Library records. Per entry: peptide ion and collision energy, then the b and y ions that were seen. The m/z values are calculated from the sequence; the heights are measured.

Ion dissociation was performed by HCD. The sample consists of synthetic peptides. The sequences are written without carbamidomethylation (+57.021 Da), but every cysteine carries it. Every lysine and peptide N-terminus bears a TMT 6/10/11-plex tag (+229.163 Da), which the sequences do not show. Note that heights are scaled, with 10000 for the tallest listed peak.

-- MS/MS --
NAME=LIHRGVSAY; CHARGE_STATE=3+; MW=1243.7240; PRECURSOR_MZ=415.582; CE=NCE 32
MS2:
182.081: 6880 y1
253.118: 645 y2
297.202: 107 b3++
343.254: 1075 b1
375.253: 1075 b4++
403.764: 1183 b5++
453.298: 2151 b6++
456.338: 968 b2
496.814: 10000 b7++
532.332: 4624 b8++
593.397: 645 b3
652.341: 215 y6
806.520: 215 b5

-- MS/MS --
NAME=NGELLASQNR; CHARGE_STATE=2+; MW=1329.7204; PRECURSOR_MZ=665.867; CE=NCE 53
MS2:
175.119: 3799 y1
289.162: 500 y2
344.213: 2000 b1
401.235: 2100 b2
417.220: 300 y3
504.252: 300 y4
530.277: 10000 b3
575.290: 400 y5
643.361: 4299 b4
688.374: 200 y6
756.445: 1100 b5
801.458: 200 y7
827.482: 300 b6

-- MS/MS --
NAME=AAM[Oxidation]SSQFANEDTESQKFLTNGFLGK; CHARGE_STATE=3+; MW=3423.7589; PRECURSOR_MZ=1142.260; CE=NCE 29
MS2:
301.207: 4788 b1
372.244: 2534 b2
376.276: 4788 y1
433.297: 6338 y2
519.280: 1691 b3
546.381: 2253 y3
750.471: 4788 y5
791.990: 2534 y10++
821.402: 3098 b6
856.019: 3943 y11++
864.514: 3521 y6
899.535: 4507 y12++
965.562: 7324 y7
968.471: 1971 b7
1014.580: 10000 y14++
1039.508: 1831 b8
1072.094: 3943 y15++
1078.646: 5210 y8
1100.533: 2817 b16++
1193.636: 2957 y17++
1225.714: 3662 y9
1229.155: 1971 y18++
1230.609: 3662 b18++
1281.133: 1409 b19++
1302.689: 2113 y19++
1366.718: 1831 y20++
1397.620: 2534 b11
1410.234: 2394 y21++
1440.200: 2113 b22++
1453.750: 2113 y22++

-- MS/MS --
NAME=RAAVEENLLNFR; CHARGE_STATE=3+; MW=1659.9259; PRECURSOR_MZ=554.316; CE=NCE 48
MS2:
175.119: 10000 y1
193.639: 4099 b1++
229.158: 1300 b2++
264.676: 2100 b3++
314.211: 800 b4++
322.187: 2000 y2
378.732: 3401 b5++
386.271: 1899 b1
436.230: 2400 y3
443.253: 2700 b6++
457.308: 700 b2
500.275: 3601 b7++
528.346: 1700 b3
549.314: 2900 y4
627.414: 800 b4
662.398: 1100 y5
756.457: 1801 b5
776.441: 800 y6
885.499: 1400 b6
905.484: 400 y7
999.542: 2000 b7

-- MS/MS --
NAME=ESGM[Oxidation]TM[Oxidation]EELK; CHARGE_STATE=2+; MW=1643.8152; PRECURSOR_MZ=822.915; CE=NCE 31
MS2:
359.213: 9600 b1
376.276: 10000 y1
446.245: 3799 b2
489.360: 7798 y2
503.266: 1000 b3
618.402: 4800 y3
650.302: 1899 b4
747.445: 2600 y4
894.480: 3401 y5
995.528: 2400 y6
1027.427: 1700 b7
1156.470: 2600 b8
1269.554: 2600 b9
1286.617: 3401 y9

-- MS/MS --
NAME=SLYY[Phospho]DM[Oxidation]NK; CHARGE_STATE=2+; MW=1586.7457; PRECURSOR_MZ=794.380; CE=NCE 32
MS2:
317.202: 9702 b1
376.276: 6499 y1
430.286: 10000 b2
490.319: 3799 y2
579.741: 300 y6++
593.350: 4900 b3
637.354: 6201 y3
752.381: 1600 y4
836.379: 2100 b4
951.406: 8999 b5
995.411: 1100 y5
1098.442: 300 b6
1158.474: 1700 y6
1212.485: 600 b7
1271.558: 900 y7

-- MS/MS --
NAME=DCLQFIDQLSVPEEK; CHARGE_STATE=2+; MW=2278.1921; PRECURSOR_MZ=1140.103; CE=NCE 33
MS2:
345.197: 1200 b1
376.276: 1801 y1
505.228: 1400 b2
505.318: 1400 y2
618.312: 1500 b3
634.361: 200 y3
731.414: 10000 y4
746.370: 3101 b4
830.482: 900 y5
893.439: 2200 b5
917.514: 1300 y6
1006.523: 1300 b6
1030.598: 500 y7
1121.550: 2100 b7
1158.657: 700 y8
1249.608: 900 b8
1273.684: 500 y9
1362.693: 600 b9
1386.768: 200 y10
1449.724: 500 b10
1533.836: 200 y11
1548.793: 300 b11

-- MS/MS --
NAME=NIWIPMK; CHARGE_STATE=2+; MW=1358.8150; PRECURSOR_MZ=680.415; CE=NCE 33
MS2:
344.213: 2100 b1
376.276: 1300 y1
457.297: 3000 b2
507.316: 300 y2
604.369: 10000 y3
643.377: 4199 b3
717.453: 1801 y4
756.461: 4800 b4
903.532: 1500 y5
984.554: 200 b6
1016.616: 400 y6

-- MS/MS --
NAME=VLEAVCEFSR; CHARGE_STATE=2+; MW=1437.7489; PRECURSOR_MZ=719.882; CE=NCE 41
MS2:
175.119: 7300 y1
262.151: 1600 y2
329.239: 7998 b1
409.219: 4399 y3
442.323: 3899 b2
538.262: 1100 y4
571.365: 7300 b3
642.402: 10000 b4
698.293: 1400 y5
741.471: 5498 b5
797.361: 1000 y6
868.398: 4900 y7
901.501: 1600 b6
997.441: 2600 y8
1030.544: 1200 b7
1110.525: 4500 y9

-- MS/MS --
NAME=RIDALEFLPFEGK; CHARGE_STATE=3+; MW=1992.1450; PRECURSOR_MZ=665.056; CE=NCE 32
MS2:
307.695: 900 b3++
343.213: 200 b4++
355.208: 200 y4++
376.276: 300 y1
399.755: 400 b5++
403.734: 5098 y5++
433.297: 2800 y2
460.276: 500 y6++
464.277: 3501 b6++
537.811: 8101 b7++
562.340: 3401 y3
594.353: 7700 b8++
614.382: 300 b3
642.879: 800 b9++
709.408: 2500 y4
716.414: 400 b10++
780.935: 500 b11++
798.503: 200 b5
806.461: 10000 y5
919.545: 600 y6
927.546: 1500 b6
1066.613: 200 y7
1074.615: 2600 b7
1187.699: 3201 b8
1379.777: 100 y10

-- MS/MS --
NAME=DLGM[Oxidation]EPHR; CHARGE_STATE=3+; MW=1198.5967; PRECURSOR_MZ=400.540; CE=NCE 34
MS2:
156.593: 200 y2++
175.119: 3501 y1
205.119: 2500 y3++
312.178: 2200 y2
345.197: 3201 b1
409.231: 8901 y3
458.281: 2300 b2
515.303: 10000 b3
538.273: 1300 y4
662.338: 1200 b4
685.309: 100 y5
791.381: 300 b5